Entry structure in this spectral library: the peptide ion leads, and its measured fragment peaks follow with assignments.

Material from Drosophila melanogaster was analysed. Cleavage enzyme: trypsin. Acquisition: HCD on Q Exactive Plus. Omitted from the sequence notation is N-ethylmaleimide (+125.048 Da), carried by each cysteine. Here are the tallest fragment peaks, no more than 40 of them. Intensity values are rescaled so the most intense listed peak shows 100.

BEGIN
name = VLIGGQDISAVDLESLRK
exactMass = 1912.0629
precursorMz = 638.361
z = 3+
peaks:
136.076 : 17
147.113 : 26 <y1>
173.129 : 19 <internal-IS-28>
175.119 : 17
185.165 : 95 <a2>
199.181 : 15
201.124 : 24 <internal-IS>
213.160 : 76 <b2>
214.154 : 11
226.082 : 16
243.153 : 11
291.677 : 16
292.179 : 17
317.219 : 16
358.136 : 24 <internal-GGQD>
373.118 : 17
430.242 : 14
471.221 : 17
503.331 : 14 <y4>
559.316 : 11 <y10^2>
605.004 : 22
615.856 : 14 <y11^2>
629.338 : 15
632.373 : 12 <y5>
644.373 : 11
645.373 : 11
673.370 : 13 <y12^2>
745.456 : 22 <y6>
765.910 : 22 <y14^2>
770.513 : 12
794.420 : 100 <y15^2>
850.963 : 78 <y16^2>
860.485 : 33 <y7>
873.486 : 14
884.600 : 12
959.552 : 22 <y8>
1005.513 : 12
1030.586 : 21 <y9>
1117.621 : 63 <y10>
1345.732 : 12 <y12>
END
Chance of being right: 99%

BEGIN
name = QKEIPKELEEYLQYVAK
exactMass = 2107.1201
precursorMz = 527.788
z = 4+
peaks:
147.113 : 29 <y1>
200.139 : 17 <y2-18>
218.150 : 67 <y2>
239.150 : 17 <b2-18>
240.135 : 27 <b2-17>
242.150 : 19 <b6^3>
243.134 : 19 <internal-EI>
247.108 : 16
249.160 : 22
317.219 : 36 <y3>
369.177 : 17 <b3-17>
373.187 : 18
386.204 : 13 <b3>
391.198 : 17
405.214 : 15 <internal-YLQ>
454.266 : 29
480.282 : 100 <y4>
482.260 : 70 <b4-17>
499.287 : 37 <b4>
531.352 : 17
539.301 : 17 <b9-18^2>
590.328 : 21
591.313 : 64 <y5-17>
597.326 : 20 <internal-PKELE>
603.823 : 52 <b10-18^2>
608.341 : 97 <y5>
612.828 : 29 <b10^2>
644.434 : 16
671.358 : 13
671.852 : 29
685.354 : 24 <b11-18^2>
685.853 : 29 <b11-17^2>
694.359 : 20 <b11^2>
721.425 : 59 <y6>
726.366 : 47 <internal-PKELEE>
777.379 : 13
829.451 : 29
871.421 : 17
889.431 : 47
1002.515 : 15
END
Chance of being right: 99%

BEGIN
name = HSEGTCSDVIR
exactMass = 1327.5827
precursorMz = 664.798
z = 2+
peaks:
97.168 : 3
97.171 : 7
110.068 : 4
110.072 : 91 <immonium H>
129.103 : 6
136.076 : 4
138.066 : 6
147.113 : 6
159.076 : 4 <internal-GT>
175.119 : 16 <y1>
197.103 : 4 <a2>
205.064 : 3
225.098 : 52 <b2>
306.120 : 8
310.176 : 3
336.132 : 3 <b3-18>
354.141 : 8 <b3>
387.273 : 10 <y3>
558.264 : 3
600.316 : 5
601.485 : 3
631.823 : 3
637.326 : 3
643.308 : 3
655.793 : 100 <precursor-18^2>
656.345 : 3
806.439 : 5
817.387 : 5 <y6>
835.626 : 3
918.437 : 3 <y7>
942.326 : 5 <b8>
964.506 : 3
975.458 : 20 <y8>
1021.532 : 5
1041.392 : 4 <b9>
1104.499 : 35 <y9>
1140.245 : 3
1173.516 : 4 <y10-18>
1191.532 : 51 <y10>
1201.510 : 10
END
Chance of being right: 99%